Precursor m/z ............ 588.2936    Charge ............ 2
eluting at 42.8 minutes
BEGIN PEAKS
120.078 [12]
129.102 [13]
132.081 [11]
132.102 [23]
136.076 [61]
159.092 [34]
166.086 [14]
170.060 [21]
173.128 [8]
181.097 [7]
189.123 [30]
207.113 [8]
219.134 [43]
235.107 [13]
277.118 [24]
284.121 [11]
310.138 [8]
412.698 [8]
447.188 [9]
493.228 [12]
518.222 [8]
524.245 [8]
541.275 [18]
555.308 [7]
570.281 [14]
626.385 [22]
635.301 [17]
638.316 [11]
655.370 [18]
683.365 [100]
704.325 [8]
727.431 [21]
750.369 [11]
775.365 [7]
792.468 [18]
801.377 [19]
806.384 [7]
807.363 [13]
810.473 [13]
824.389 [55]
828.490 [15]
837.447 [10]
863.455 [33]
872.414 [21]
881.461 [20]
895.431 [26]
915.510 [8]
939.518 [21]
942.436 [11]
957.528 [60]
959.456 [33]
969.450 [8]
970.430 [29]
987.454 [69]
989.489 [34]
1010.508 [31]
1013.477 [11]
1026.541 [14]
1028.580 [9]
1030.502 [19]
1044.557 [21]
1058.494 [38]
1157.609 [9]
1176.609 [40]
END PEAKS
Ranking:
* WPKEPGEYAV: 90%
Modified residues: none
Molecular formula: C56H78N12O16
Backbone bonds with an ion: 5 of 9
Precursor neutral mass: 1174.573 Da
Fragment matches:
immonium Y 136.076
immonium W 159.092
y2 189.123
internal EPG 284.121
b7(2+) 412.698
internal PGEY 447.188
internal PGEYA 518.222
b4-NH3 524.245
b4 541.275
y6 635.301
internal PKEPGE 638.316
b7-H2O 806.384
b7-NH3 807.363
b7 824.389
a8 959.456
b8-H2O 969.450
b8-NH3 970.430
b8 987.454
y9 989.489
a9 1030.502
b9 1058.494
Probable second peptide in the scan: LPRGMQPTEF [z=2] - y1 166.086, y4 493.228, b5 555.308, b6 683.365, b8 881.461, b9 1010.508

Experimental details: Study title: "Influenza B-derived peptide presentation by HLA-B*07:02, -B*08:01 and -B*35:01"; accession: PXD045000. Organism(s): Homo sapiens. Experimental condition: strain: C1R.B*07:02; material: B-lymphoblastoid cells; genotype: transfected with HLA-B*07:02; treatment: uninfected; extract: HLA class I peptides immunopurified with W6/32 antibody; fraction: pool 7. These are peptides measured without any protease digest. Note that the instrument was Q Exactive.